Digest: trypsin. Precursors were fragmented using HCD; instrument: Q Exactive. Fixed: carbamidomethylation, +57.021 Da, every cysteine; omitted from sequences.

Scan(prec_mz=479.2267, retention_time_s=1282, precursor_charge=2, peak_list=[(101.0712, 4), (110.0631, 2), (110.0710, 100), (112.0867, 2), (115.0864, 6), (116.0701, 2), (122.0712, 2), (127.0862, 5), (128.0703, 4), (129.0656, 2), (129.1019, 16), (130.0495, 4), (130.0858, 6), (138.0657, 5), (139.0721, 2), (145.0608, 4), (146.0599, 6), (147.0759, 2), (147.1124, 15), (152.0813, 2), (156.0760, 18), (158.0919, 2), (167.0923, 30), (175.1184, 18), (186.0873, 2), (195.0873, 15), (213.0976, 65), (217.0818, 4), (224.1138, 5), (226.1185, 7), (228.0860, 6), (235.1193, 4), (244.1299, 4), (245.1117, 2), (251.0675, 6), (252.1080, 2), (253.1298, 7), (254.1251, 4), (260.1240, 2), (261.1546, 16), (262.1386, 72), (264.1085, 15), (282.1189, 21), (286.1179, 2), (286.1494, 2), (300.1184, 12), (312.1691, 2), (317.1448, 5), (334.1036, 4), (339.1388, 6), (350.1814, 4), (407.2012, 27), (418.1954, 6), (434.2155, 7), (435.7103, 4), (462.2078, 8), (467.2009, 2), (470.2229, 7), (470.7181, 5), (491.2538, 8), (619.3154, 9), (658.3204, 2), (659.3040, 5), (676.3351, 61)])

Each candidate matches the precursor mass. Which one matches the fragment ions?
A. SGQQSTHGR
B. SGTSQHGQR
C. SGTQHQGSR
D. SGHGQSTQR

Choice D (SGHGQSTQR). Looking at matched b and y ions, we get 4 for A, 4 for B, 4 for C and 10 for D.

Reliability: 99%
Fragment annotation:
ion	m/z
y1	175.1184
y4	491.2538
y5	619.3154
y6	676.3351
y7++	407.2012
y8++	435.7103
b2	145.0608
b3	282.1189
b4	339.1388
b5	467.2009
y1-NH3	158.0919
y2-NH3	286.1494
y6-H2O	658.3204
y6-NH3	659.3040
b3-H2O	264.1085
a3	254.1251
prec-H2O++	470.2229
prec-NH3++	470.7181
int. GH-CO	167.0923
int. GQ	186.0873
int. GH	195.0873
int. GHG	252.1080
int. QST	317.1448
immonium Q	101.0712
immonium H	110.0710
immonium R-NH3	112.0867